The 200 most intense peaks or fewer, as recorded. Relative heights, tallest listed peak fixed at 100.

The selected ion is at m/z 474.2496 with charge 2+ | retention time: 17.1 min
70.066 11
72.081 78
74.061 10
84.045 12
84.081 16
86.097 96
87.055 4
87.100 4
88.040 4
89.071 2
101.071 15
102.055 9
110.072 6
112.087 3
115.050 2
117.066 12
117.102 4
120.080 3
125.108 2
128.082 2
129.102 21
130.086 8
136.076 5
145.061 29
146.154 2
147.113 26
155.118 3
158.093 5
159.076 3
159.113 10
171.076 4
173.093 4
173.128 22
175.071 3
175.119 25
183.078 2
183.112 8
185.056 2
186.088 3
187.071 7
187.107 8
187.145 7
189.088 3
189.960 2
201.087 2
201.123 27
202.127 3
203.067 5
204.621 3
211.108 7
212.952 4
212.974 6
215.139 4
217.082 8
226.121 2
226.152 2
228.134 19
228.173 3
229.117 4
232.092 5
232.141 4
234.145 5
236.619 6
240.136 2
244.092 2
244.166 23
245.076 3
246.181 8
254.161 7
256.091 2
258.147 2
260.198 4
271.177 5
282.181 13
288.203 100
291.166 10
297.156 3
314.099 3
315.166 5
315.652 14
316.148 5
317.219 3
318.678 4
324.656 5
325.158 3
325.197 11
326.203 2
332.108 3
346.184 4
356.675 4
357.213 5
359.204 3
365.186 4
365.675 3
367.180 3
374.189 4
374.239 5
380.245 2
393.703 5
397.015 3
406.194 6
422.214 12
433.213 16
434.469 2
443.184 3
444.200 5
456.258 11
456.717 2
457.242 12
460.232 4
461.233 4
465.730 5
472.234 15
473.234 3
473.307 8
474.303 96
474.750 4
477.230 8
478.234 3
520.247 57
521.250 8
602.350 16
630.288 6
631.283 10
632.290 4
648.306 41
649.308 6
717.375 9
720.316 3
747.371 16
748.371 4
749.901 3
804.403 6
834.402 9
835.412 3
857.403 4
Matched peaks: y1 +R at 175.119, y3 +GN at 346.184, y4 +S at 433.213, y5 +S at 520.247, y6 +Q at 648.306, y6²⁺ at 324.656, y7 +V at 747.371, y7²⁺ at 374.189, y8 +S at 834.402, b2 +LS at 201.123, y1-NH3 at 158.093, y6-H2O at 630.288, y6-NH3 at 631.283, y6-H2O²⁺ at 315.652, y6-NH3²⁺ at 316.148, y7-H2O²⁺ at 365.186, y7-NH3²⁺ at 365.675, b2-H2O at 183.112, b3-H2O at 282.181, a2 at 173.128, precursor-NH3²⁺ at 465.730, int(SV-CO) at 159.113, int(SS) at 175.071, int(SV) at 187.107, int(VQ) at 228.134, int(SVQ-H2O) at 297.156, int(SVQ) at 315.166, immonium V at 72.081, immonium Q-NH3 at 84.045, immonium L/I at 86.097, immonium N at 87.055, immonium Q at 101.071, immonium R-NH3 at 112.087, immonium L/I iso1 at 87.100, b2 iso1 at 202.127, y6²⁺ iso1 at 325.158, y5 iso1 at 521.250, y6-NH3 iso1 at 632.290, y6 iso1 at 649.308, y7 iso1 at 748.371, y8 iso1 at 835.412
Shortlist:
1) LSVQSSGNR (99%)
Mods: none; Formula: C37H66N14O15; Precursor mass error: +1.5 ppm; Matched intensity: 44%; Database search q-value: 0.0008; Protein match: Exocyst complex component 1 (EXOC1, F1MC63); Protein positions: 502-510; Observed mass: 946.485 Da
Looks chimeric with: SGSDEVQVK/2 at m/z 474.73, with b2 at 145.061, y1 at 147.113, b3 at 232.092, y2 at 246.181, y3 at 374.239, y4 at 473.307, y5 at 602.350, y6 at 717.375, y7 at 804.403

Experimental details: Taxon: Bos taurus. Conditions of this sample: strain: German Holstein; material: kidney cortex and medulla; medium: total mixed ration, 15% crude protein. Digestion was done with trypsin. Measured on Q Exactive HF.